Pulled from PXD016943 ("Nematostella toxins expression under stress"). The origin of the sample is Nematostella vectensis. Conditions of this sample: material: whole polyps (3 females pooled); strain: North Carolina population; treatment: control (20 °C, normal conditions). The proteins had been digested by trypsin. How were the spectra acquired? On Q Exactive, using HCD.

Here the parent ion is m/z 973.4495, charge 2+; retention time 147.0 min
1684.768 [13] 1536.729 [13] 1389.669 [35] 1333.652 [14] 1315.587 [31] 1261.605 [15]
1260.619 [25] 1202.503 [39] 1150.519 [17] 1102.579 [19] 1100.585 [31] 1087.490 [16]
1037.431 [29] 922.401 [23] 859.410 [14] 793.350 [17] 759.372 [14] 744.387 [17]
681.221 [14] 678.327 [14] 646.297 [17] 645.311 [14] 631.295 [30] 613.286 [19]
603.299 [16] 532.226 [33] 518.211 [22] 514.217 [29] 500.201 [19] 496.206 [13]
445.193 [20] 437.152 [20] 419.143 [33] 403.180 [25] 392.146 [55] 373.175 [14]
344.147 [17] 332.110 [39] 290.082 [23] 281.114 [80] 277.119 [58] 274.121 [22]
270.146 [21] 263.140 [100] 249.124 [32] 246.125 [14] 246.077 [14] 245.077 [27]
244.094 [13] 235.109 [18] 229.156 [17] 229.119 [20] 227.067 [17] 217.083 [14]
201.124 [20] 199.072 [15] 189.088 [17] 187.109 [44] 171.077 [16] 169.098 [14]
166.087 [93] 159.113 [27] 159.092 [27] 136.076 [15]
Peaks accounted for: 166.087 [y(1)], 281.114 [y(2)], 1087.490 [y(8)], 1202.503 [y(9)], 1315.587 [y(10)], 187.109 [b(2)], 403.180 [b(4)], 518.211 [b(5)], 631.295 [b(6)], 744.387 [b(7)], 859.410 [b(8)], 1100.585 [b(10)], 1260.619 [b(11)], 1389.669 [b(12)], 1536.729 [b(13)], 392.146 [y(3)-H2O], 169.098 [b(2)-H2O], 270.146 [b(3)-H2O], 500.201 [b(5)-H2O], 613.286 [b(6)-H2O], 159.113 [a(2)], 603.299 [a(6)], 171.077 [int. ST-H2O], 189.088 [int. ST], 199.072 [int. TD-H2O], 201.124 [int. DL-CO], 217.083 [int. TD], 227.067 [int. ED-H2O], 229.119 [int. DL], 245.077 [int. ED], 249.124 [int. EF-CO], 274.121 [int. LC(+57.02)], 277.119 [int. EF], 290.082 [int. C(+57.02)E], 332.110 [int. TDD], 344.147 [int. DDL], 419.143 [int. STDD], 437.152 [int. C(+57.02)EF], 445.193 [int. TDDL]
Proposed peptides:
#1 VSTDDLIDKLC(+57.02)EFEDF	99%
Formula: C85H128N18O32S | Theoretical neutral mass: 1944.8663 Da | Cleavages seen: 12 of 15 | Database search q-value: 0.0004 | From protein: Elongation factor 1-delta (NEMVEDRAFT_v1g219557, A7SYL3) | Residues: 237-252 | Taxon: Nematostella vectensis | Observed mass: 1944.884 Da | Peptide ends: one end was not made by the enzyme